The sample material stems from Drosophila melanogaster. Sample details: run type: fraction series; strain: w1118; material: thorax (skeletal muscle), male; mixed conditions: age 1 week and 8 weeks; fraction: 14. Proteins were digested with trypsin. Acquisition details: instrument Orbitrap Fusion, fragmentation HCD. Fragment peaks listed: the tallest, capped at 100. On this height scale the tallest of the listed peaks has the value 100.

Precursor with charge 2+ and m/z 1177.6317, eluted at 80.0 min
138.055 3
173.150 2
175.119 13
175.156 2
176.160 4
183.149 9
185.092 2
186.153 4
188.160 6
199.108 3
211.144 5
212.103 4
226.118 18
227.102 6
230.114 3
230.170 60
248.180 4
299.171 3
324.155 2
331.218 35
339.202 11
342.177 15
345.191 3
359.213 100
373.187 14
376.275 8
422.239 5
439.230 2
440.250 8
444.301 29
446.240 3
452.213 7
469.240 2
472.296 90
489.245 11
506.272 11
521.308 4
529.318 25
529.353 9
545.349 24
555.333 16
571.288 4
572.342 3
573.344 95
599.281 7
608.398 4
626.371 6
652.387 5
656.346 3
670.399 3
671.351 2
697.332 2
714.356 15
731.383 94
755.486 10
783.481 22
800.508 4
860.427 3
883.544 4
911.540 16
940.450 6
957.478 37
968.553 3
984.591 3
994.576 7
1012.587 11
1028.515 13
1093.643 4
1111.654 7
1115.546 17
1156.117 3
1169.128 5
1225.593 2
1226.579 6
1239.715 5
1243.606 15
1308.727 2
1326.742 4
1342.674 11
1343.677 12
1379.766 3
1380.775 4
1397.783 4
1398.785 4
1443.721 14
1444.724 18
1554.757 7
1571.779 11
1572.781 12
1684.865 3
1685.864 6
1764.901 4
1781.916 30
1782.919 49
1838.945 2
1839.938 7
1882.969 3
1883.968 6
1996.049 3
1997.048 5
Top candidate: [+229.1629]-ELTPIQTVQSAPEPQFPSR, probability 0.99
Mods: a TMT 6/10/11-plex tag on the N-terminus | Error: +0.3 ppm | Intensity explained: 89% | Bond coverage: 16 of 18 | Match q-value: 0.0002 | Neutral mass: 2353.249 Da | Order taken from the database: P14-Q15, P17-S18
Explained peaks: 175.119 [y1], 506.272 [y4], 731.383 [y6], 860.427 [y7], 957.478 [y8], 1028.515 [y9], 1115.546 [y10], 1243.606 [y11], 1342.674 [y12], 1443.721 [y13], 1571.779 [y14], 1684.865 [y15], 1781.916 [y16], 1882.969 [y17], 359.213 [b1], 472.296 [b2], 573.344 [b3], 670.399 [b4], 783.481 [b5], 911.540 [b6], 1012.587 [b7], 1111.654 [b8], 1239.715 [b9], 1326.742 [b10], 1397.783 [b11], 1996.049 [b16], 342.177 [y3-NH3], 489.245 [y4-NH3], 714.356 [y6-NH3], 940.450 [y8-NH3], 1225.593 [y11-H2O], 1226.579 [y11-NH3], 1554.757 [y14-NH3], 1764.901 [y16-NH3], 555.333 [b3-H2O], 652.387 [b4-H2O], 994.576 [b7-H2O], 1093.643 [b8-H2O], 1308.727 [b10-H2O], 1379.766 [b11-H2O], 331.218 [a1], 444.301 [a2], 545.349 [a3], 755.486 [a5], 883.544 [a6], 984.591 [a7], 1169.128 [precursor-NH3++], 183.149 [int(PI-CO)], 185.092 [int(PS)], 199.108 [int(TP)], 211.144 [int(PI)], 212.103 [int(QT-H2O)], 226.118 [int(PQ)], 227.102 [int(PE)], 230.114 [int(QT)], 324.155 [int(PEP)], 339.202 [int(PIQ)], 373.187 [int(PQF)], 440.250 [int(TPIQ)], 452.213 [int(PEPQ)], 599.281 [int(PEPQF)], 230.170 [whole tag], 1343.677 [y12 isotope], 1380.775 [b11-H2O isotope], 1398.785 [b11 isotope], 1444.724 [y13 isotope], 1572.781 [y14 isotope], 1685.864 [y15 isotope], 1782.919 [y16 isotope], 1883.968 [y17 isotope], 1997.048 [b16 isotope]